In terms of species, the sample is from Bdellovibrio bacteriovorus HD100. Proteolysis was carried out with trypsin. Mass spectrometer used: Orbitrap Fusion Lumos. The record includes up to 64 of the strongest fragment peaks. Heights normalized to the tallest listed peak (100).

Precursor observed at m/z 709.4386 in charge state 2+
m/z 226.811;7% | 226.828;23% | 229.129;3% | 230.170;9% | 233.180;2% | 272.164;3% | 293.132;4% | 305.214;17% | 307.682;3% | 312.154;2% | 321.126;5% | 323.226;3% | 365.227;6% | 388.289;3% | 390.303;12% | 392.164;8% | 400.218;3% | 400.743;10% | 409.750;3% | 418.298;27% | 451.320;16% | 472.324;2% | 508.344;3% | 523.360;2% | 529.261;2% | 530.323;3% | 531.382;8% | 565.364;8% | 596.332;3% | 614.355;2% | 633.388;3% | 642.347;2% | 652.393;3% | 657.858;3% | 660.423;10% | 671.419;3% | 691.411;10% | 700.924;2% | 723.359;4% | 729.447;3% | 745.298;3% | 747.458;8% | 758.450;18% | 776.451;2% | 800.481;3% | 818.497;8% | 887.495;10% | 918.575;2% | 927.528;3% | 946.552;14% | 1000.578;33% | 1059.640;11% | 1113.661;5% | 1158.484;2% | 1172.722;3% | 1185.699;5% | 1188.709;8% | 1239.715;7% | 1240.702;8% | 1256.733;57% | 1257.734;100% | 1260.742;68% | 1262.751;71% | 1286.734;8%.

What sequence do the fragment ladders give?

The precursor has m/z 709.4386 and charge 2+, which gives a neutral mass of 1416.863 Da.

Take water plus a proton (19.018) as the start and read the y series from the C-terminus:
y 472.324: +453.306 = an unresolved gap
y 671.419: +199.095 = a gap that fits A + Q (order open)
y 758.450: +87.031 = S
y 887.495: +129.045 = E
y 1000.578: +113.083 = L/I
Remaining mass between the last y ion and MH+: 417.29 = L/I with the terminal +304.21

b series, N-terminal end first, starting from the mass of a proton (1.007):
b1 418.298: +417.291 = L/I with the terminal +304.21
b2 531.382: +113.084 = L/I
b3 660.423: +129.041 = E
b4 747.458: +87.035 = S
b5 818.497: +71.039 = A
b6 946.552: +128.055 = Q
b7 1059.640: +113.088 = L/I
b8 1172.722: +113.082 = L/I
Subtract the last b ion from the whole peptide (MH+, less water): 227.14 = a gap that fits A + R, or L/I + N, or Q + V (order open)

These singly charged ions give only part of the sequence: [+304.2071]-LLESAQLL[227.14]. Leu and Ile weigh the same, so both are written L.

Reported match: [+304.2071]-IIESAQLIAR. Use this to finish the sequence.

AR weighs 227.138, for the gap of 227.14.
The peptide's calculated mass is 1416.863 Da.

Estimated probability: 0.99
Fragment annotation:
229.129,y2-NH3
305.214,whole tag
390.303,a1
400.218,SAQL internal
418.298,b1
472.324,y4
531.382,b2
660.423,b3
671.419,y6
700.924,parent-NH3^2
729.447,b4-H2O
747.458,b4
758.450,y7
800.481,b5-H2O
818.497,b5
887.495,y8
946.552,b6
1000.578,y9
1059.640,b7
1172.722,b8